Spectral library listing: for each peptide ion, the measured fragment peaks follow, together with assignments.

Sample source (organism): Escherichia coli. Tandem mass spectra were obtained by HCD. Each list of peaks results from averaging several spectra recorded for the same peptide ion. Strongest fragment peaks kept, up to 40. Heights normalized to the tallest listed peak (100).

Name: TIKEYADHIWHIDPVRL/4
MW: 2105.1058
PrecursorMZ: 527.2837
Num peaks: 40
147.113 8
157.134 6
159.092 10 imm. W
169.134 8
175.120 16
185.129 5
185.166 12
187.145 100 a2
197.129 7 b2-H2O
199.181 10
201.124 8 internal ID-CO
215.140 12 b2
223.156 6 internal HI-CO
229.119 5 internal ID
233.165 7
240.135 8
242.666 7 y4++
251.151 6 internal HI
296.152 5
371.241 16
425.252 13 y7++
456.236 6
484.325 90 y4
518.291 8 y8++
541.604 5 b13+++
545.344 26
576.782 6
590.781 6
599.353 25 y5
607.272 5
631.334 11 y15+++
643.361 5 y10++
704.836 8
712.439 15 y6
736.386 16
744.333 6
817.926 7 y13++
849.488 14 y7
882.448 5 y14++
1035.576 13 y8
Chance of being right: 99%

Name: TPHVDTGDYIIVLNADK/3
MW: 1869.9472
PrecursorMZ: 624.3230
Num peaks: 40
110.072 23 imm. H
120.081 55
129.102 33 y1-H2O
136.076 99 imm. Y
147.113 19 y1
157.133 24
159.113 24
175.119 34
185.128 17
185.165 31
187.087 21
199.108 34 b2
199.180 21
217.136 18
227.102 89
230.129 20
258.123 15
304.161 36
333.178 15 y3
340.187 31
447.221 42 y4
530.294 22
530.796 100
560.304 66 y5
573.338 29
591.282 29
659.373 80 y6
704.383 17
720.404 52
721.407 70
772.457 89 y7
788.321 18
806.806 15
823.356 53 b8
833.490 33
834.490 62
963.533 27
986.422 77 b9
1060.585 31
1099.506 34 b10
Chance of being right: 99%